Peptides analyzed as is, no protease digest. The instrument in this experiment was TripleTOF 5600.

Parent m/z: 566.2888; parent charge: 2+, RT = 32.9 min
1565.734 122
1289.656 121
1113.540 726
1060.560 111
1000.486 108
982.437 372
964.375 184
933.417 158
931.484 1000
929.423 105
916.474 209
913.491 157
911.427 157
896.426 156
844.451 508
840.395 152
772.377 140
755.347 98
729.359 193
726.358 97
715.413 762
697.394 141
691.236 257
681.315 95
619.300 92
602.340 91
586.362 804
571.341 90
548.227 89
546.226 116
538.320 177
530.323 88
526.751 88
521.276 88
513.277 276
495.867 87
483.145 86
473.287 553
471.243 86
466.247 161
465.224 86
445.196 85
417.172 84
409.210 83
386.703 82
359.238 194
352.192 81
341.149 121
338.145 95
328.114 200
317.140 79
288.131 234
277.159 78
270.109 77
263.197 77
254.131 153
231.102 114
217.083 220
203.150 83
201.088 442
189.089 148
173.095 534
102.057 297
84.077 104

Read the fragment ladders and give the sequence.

The precursor appears at m/z 566.2888 with charge 2+; its neutral mass is 1130.563 Da.

Beginning at water plus a proton (19.018), read the y ions from the C-terminus:
y 359.238: +340.220 = a stretch that the mass alone does not identify
y 473.287: +114.049 = N
y 586.362: +113.075 = L/I
y 715.413: +129.051 = E
y 844.451: +129.038 = E
y 931.484: +87.033 = S
Final y -> MH+: 200.09 = a gap that fits A + E (order open)

The b ladder begins at 1.007 (a proton) and is read from the N-terminus:
b2 201.088: +200.081 = a gap that fits A + E, or C + P (order open)
b 929.423: +728.335 = a stretch that the mass alone does not identify
What is left from the last b ion to MH+ less water: 184.14 = a gap that fits A + L/I (order open)

Between the cleavages of b 929.423 and y 359.238, by the precursor mass: 156.08 = R

Sequence with mass gaps: [200.081 Da]SEELNR[184.14 Da]. L = Leu or Ile.

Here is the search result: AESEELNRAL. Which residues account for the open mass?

The gap of 200.081 is AE, calculated 200.080.
The gap of 184.14 is AL, calculated 184.121.
Its calculated mass is 1130.557 Da, and the precursor gives 1130.563.

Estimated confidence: confident
Fragment ions:
359.24 y3
473.29 y4
586.36 y5
715.41 y6
844.45 y7
931.48 y8
466.25 y8 2+
201.09 b2
929.42 b8
465.22 b8 2+
1000.49 b9
697.39 y6-H2O
913.49 y8-H2O
270.11 b3-H2O
911.43 b8-H2O
173.10 a2
189.09 internal ES-CO
217.08 internal ES
513.28 internal ELNR